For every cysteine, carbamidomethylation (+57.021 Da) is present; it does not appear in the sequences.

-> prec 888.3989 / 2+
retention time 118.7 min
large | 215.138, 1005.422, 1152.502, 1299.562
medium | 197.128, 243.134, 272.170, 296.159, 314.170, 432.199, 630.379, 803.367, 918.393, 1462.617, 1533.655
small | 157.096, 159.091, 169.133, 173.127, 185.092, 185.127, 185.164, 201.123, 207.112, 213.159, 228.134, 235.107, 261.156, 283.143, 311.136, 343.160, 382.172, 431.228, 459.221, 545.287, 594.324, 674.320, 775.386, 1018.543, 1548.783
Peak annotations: 272.170 (y2+) | 432.199 (y3+) | 545.287 (y4+) | 674.320 (y5+) | 803.367 (y6+) | 918.393 (y7+) | 1005.422 (y8+) | 1152.502 (y9+) | 1299.562 (y10+) | 1462.617 (y11+) | 1533.655 (y12+) | 243.134 (b2+) | 314.170 (b3+) | 296.159 (b3-H2O+) | 459.221 (b4-H2O+) | 215.138 (a2+) | 185.127 (IA internal) | 207.112 (AY-CO internal) | 235.107 (AY internal) | 283.143 (YF-CO internal) | 311.136 (YF internal) | 382.172 (AYF internal)
Possible identities:
1. EIAYFFSDEEICPR | 0.99
Chemical formula: C80H114N18O26S
Calculated monoisotopic mass: 1774.7872 Da
Error: -2.2 ppm
Bonds covered: 11 of 13
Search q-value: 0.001
Residues the ladder does not order: E1-I2, P13-R14

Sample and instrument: The proteins were cleaved with trypsin. The instrument was Q Exactive.